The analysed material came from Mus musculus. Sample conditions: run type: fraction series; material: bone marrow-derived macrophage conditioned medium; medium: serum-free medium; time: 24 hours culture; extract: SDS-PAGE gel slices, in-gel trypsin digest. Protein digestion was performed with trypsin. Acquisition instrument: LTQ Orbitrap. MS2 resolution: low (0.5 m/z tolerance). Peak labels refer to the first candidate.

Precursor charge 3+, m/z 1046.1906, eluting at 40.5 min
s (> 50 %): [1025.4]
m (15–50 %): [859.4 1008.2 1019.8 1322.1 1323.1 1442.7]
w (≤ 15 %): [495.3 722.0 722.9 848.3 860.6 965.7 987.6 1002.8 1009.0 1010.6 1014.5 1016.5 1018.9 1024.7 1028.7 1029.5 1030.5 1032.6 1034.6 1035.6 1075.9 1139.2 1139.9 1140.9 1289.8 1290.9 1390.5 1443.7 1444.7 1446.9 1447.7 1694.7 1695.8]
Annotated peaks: 859.4 = y7; 987.6 = y8; 1442.7 = y13; 722.0 = y13++; 1322.1 = y24++; 1390.5 = y25++; 1446.9 = y26++; 495.3 = b4; 1694.7 = b15; 848.3 = b15++; 1018.9 = b19++; 1139.9 = b21++; 1008.2 = y27+++ or b9; 860.6 = y7 iso1; 1443.7 = y13 iso1; 1695.8 = b15 iso1
Candidate: DKNHPAVVM(+15.99)WSVANEPSSALKPAAYYFK
Conf.: fairly high
Could also be: -
PTMs: oxidation on M9
Elemental formula: C144H214N36O41S
Error: +0.4 ppm
Share of listed intensity explained: 38%
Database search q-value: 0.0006
Protein's organism: Mus musculus